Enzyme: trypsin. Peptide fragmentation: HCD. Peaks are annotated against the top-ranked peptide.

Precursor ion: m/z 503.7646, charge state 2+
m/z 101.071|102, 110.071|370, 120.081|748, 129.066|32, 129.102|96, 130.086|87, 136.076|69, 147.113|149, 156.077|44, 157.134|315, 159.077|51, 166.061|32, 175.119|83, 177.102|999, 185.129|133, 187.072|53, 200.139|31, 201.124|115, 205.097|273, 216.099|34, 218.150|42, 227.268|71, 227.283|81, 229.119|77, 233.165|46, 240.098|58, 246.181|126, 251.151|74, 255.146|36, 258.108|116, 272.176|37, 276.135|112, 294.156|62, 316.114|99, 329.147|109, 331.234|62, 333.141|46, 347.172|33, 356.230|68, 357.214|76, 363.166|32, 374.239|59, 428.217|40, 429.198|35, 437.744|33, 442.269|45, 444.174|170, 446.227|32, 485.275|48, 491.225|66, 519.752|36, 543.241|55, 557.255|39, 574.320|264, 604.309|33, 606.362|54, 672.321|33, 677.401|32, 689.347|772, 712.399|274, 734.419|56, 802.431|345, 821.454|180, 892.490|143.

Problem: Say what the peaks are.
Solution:
177.102: a2
689.347: y6
120.081: F immonium
802.431: y7
205.097: b2
574.320: y5
444.174: int(DAEQ)
147.113: y1
246.181: y2
258.108: int(EQ)
201.124: int(ID-CO)
329.147: int(AEQ)
101.071: Q immonium
316.114: int(DAE)
129.102: y1-H2O
130.086: y1-NH3
229.119: int(ID)
357.214: y3-NH3
356.230: y3-H2O
374.239: y3
240.098: int(EQ-H2O)
187.072: int(DA)
159.077: int(DA-CO)
485.275: y4-H2O
428.217: int(AEQV)
429.198: int(IDAE)
672.321: y6-NH3

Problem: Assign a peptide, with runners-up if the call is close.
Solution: GFIDAEQVK
ID confidence: 0.99
Other candidates: n/a